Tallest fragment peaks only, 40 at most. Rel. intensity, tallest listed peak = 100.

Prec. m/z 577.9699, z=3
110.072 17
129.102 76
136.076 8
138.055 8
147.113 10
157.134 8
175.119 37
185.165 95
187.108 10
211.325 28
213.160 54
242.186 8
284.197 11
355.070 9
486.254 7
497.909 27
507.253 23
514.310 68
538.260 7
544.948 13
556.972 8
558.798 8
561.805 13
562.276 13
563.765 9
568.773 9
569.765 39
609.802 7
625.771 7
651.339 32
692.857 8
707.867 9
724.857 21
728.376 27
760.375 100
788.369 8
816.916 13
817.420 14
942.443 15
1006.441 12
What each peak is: 175.12 y1 | 514.31 y4 | 558.80 y9++ | 651.34 y11++ | 724.86 y12++ | 760.38 y13++ | 507.25 y13+++ | 816.92 y14++ | 544.95 y14+++ | 213.16 b2 | 284.20 b3 | 609.80 b11++ | 692.86 y12-CH4SO++ | 728.38 y13-CH4SO++ | 185.17 a2 | 817.42 y14++ isotope
Match: VLAM[Oxidation]GQRPSFDPNKR
Assignment confidence: 99%
PTMs: oxidation on M4
Share of listed intensity explained: 59%
Bonds covered: 7 of 14
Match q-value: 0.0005
Neutral mass: 1730.888 Da
Order taken from the database: G5-Q6, R7-D11, P12-K14

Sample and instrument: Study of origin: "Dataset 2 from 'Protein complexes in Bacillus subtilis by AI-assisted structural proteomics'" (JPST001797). In terms of species, the sample is from Bacillus subtilis subsp. subtilis str. 168. Recorded for this sample: strain: 168; material: cell debris (insoluble fraction); treatment: in-cell crosslinking with DSSO; fraction: SCX 14. Enzyme: trypsin. These spectra were measured on Q Exactive HF.